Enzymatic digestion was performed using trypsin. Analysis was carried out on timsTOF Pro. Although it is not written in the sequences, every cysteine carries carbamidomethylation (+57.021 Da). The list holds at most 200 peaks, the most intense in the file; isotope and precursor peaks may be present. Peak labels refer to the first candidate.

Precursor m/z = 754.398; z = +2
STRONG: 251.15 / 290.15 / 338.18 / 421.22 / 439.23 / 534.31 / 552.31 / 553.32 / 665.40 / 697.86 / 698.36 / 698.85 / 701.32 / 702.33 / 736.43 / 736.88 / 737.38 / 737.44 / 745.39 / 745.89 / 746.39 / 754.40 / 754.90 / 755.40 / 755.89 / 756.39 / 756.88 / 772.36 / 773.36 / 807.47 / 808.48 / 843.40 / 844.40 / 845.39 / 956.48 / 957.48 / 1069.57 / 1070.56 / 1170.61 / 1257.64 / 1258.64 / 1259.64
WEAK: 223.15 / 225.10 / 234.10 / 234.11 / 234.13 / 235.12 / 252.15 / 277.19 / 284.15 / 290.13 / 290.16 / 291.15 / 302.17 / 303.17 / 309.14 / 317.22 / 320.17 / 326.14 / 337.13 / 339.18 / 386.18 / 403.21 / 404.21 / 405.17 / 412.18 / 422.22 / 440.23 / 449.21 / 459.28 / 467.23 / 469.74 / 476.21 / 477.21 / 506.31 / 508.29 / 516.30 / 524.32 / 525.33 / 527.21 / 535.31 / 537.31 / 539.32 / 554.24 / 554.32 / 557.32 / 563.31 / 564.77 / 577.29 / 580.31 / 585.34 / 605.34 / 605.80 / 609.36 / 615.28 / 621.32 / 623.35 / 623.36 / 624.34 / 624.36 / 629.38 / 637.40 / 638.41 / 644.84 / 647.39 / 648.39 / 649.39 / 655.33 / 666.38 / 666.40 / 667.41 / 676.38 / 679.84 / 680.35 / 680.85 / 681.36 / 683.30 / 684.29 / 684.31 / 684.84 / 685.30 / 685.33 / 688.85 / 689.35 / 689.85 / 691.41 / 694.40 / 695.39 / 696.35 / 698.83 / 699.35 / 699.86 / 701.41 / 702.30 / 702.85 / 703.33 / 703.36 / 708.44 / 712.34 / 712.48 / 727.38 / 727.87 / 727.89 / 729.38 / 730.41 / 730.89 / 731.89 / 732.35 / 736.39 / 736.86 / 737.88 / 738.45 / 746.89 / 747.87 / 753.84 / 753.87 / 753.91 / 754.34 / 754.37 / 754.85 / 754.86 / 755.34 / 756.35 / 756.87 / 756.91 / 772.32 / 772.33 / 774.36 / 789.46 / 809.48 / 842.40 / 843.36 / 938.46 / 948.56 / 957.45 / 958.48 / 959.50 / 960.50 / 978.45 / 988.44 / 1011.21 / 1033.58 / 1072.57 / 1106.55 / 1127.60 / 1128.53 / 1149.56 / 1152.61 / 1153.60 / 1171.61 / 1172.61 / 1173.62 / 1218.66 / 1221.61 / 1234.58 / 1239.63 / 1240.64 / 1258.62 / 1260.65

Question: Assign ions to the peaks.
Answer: 223.15 = a2; 225.10 = int HS; 251.15 = b2; 252.15 = b2 13C; 290.15 = y2; 291.15 = y2 13C; 302.17 = int STI; 320.17 = b3-18; 338.18 = b3; 339.18 = b3 13C; 405.17 = y3; 412.18 = int PQAD; 421.22 = b4-18; 439.23 = b4; 440.23 = b4 13C; 469.74 = y9-18(2+); 476.21 = y4; 477.21 = y4 13C; 524.32 = a5; 525.33 = a5 13C; 527.21 = int PQADD; 534.31 = b5-18; 535.31 = b5-18 13C; 552.31 = b5; 553.32 = b5 13C; 554.32 = b5 13C2; 577.29 = y11-17(2+); 637.40 = a6; 647.39 = b6-18; 648.39 = b6-18 13C; 649.39 = b6-18 13C2; 665.40 = b6; 666.40 = b6 13C; 667.41 = b6 13C2; 683.30 = y6-18; 684.29 = y6-17; 684.31 = y6-18 13C; 685.30 = y6-17 13C; 688.85 = y13-18(2+); 689.35 = y13-18(2+) 13C; 689.85 = y13-18(2+) 13C2; 697.86 = y13(2+); 698.36 = y13(2+) 13C; 698.85 = y13(2+) 13C2; 699.35 = y13(2+) 13C3; 701.32 = y6; 702.33 = y6 13C; 703.33 = y6 13C2; 708.44 = a7; 736.43 = b7; 745.39 = precursor-18(2+); 745.89 = precursor-18(2+) 13C; 746.39 = precursor-18(2+) 13C2; 746.89 = precursor-18(2+) 13C3; 754.40 = precursor(2+); 754.90 = precursor(2+) 13C; 755.40 = precursor(2+) 13C2; 755.89 = precursor(2+) 13C3; 772.36 = y7; 773.36 = y7 13C; 774.36 = y7 13C2; 789.46 = b8-18; 807.47 = b8; 808.48 = b8 13C; 809.48 = b8 13C2; 843.40 = y8; 844.40 = y8 13C; 938.46 = y9-18; 956.48 = y9; 957.48 = y9 13C; 958.48 = y9 13C2; 1069.57 = y10; 1070.56 = y10 13C; 1152.61 = y11-18; 1170.61 = y11; 1171.61 = y11 13C; 1172.61 = y11 13C2; 1218.66 = b12; 1239.63 = y12-18; 1240.64 = y12-18 13C; 1257.64 = y12; 1258.64 = y12 13C; 1259.64 = y12 13C2; 1260.65 = y12 13C3

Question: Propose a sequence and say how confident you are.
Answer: LHSTILAAPQADDR (confidence 99%)

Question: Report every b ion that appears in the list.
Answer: b2, b3, b4, b5, b6, b7, b8 and b12.

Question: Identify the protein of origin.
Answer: t-SNARE coiled-coil homology domain-containing protein (EDS130_LOCUS15598, A0A814HWU2, Adineta ricciae), residues 63 to 76 (other genes whose proteins hold it: 15).

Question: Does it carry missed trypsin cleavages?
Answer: None.

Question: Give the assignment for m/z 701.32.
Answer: The signal at m/z 701.32 is annotated y6: the last 6 residues (PQADDR), charge 1+.